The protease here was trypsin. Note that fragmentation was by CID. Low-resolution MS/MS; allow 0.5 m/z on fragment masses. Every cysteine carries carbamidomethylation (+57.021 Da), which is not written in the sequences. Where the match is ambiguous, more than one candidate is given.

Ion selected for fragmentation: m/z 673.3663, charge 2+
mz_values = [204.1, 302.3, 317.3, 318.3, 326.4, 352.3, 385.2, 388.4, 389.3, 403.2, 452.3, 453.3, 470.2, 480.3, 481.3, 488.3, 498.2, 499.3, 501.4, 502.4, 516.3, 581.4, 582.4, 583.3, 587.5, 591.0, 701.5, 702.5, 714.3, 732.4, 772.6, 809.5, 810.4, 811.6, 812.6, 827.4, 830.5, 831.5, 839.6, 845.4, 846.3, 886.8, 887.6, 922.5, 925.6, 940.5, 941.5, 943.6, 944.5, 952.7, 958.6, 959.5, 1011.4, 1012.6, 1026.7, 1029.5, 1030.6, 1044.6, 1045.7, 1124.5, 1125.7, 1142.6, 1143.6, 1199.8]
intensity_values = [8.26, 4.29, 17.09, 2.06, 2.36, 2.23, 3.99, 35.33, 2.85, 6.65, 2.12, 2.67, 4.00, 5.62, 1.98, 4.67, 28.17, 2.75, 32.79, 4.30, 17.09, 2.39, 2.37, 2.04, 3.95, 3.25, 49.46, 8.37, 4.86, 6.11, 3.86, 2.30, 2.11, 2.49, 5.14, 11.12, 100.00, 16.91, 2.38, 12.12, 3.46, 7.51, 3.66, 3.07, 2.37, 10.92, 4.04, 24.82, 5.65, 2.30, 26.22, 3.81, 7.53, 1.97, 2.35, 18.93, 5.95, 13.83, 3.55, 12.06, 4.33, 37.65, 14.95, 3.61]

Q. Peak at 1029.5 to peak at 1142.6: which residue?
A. The match is leucine or isoleucine (L/I): gap 113.1, residue mass 113.1.

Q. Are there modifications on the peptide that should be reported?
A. Modifications to report: none.

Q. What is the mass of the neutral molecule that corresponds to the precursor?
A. First m/z − 1.00728, then × 2: 1344.718 Da.

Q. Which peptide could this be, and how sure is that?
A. GDETLESLLALGK
Confidence: 99%
Other candidates: n/a

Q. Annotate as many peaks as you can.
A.
204.1	y2
302.3	b3
317.3	y3
385.2	b4-H2O
388.4	y4
389.3	y4 13C
403.2	b4
488.3	a5
498.2	b5-H2O
499.3	b5-H2O 13C
501.4	y5
502.4	y5 13C
516.3	b5
587.5	y11²⁺
701.5	y7
702.5	y7 13C
714.3	b7-H2O
732.4	b7
812.6	y8-H2O
827.4	b8-H2O
830.5	y8
831.5	y8 13C
845.4	b8
846.3	b8 13C
925.6	y9-H2O
940.5	b9-H2O
941.5	b9-H2O 13C
943.6	y9
944.5	y9 13C
958.6	b9
959.5	b9 13C
1011.4	b10-H2O
1012.6	b10-H2O 13C
1026.7	y10-H2O
1029.5	b10
1030.6	b10 13C
1044.6	y10
1045.7	y10 13C
1124.5	b11-H2O
1125.7	b11-H2O 13C
1142.6	b11
1143.6	b11 13C
1199.8	b12